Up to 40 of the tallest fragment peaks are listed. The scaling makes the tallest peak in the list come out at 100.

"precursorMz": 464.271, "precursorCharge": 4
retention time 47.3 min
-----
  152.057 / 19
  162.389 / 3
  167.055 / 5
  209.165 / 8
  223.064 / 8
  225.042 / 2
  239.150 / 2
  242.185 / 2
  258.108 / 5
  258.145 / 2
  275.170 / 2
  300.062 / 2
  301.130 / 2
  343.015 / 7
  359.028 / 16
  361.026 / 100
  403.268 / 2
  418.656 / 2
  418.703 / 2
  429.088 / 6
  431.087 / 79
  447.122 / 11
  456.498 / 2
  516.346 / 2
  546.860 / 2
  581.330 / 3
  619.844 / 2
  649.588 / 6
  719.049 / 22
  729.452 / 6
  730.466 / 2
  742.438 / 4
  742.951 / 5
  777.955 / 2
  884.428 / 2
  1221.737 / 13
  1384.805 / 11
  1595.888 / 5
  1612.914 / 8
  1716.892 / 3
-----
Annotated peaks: 275.170 y2, 403.268 y3, 516.346 y4, 729.452 y6, 1221.737 y10, 1384.805 y11, 742.438 y12(2+), 1612.914 y13, 884.428 b8, 258.145 y2-NH3, 1595.888 y13-NH3
Proposed peptide: IGAEVYHNLKNVIKQK (90%)
Modifications: none | Chemical formula: C84H140N24O23 | Monoisotopic mass: 1853.0523 Da | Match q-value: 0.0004 | Measured neutral mass: 1853.055 Da | Residues whose order the peaks leave open: I1-A3, H7-N8, L9-K10, N11-V12, Q15-K16

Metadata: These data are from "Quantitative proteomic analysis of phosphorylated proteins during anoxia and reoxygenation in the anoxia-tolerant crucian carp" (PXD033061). The sample under study is from Carassius carassius. Recorded for this sample: material: brain; extract: phosphopeptides (TiO2 enrichment). Proteolysis: trypsin. Instrument used: Q Exactive.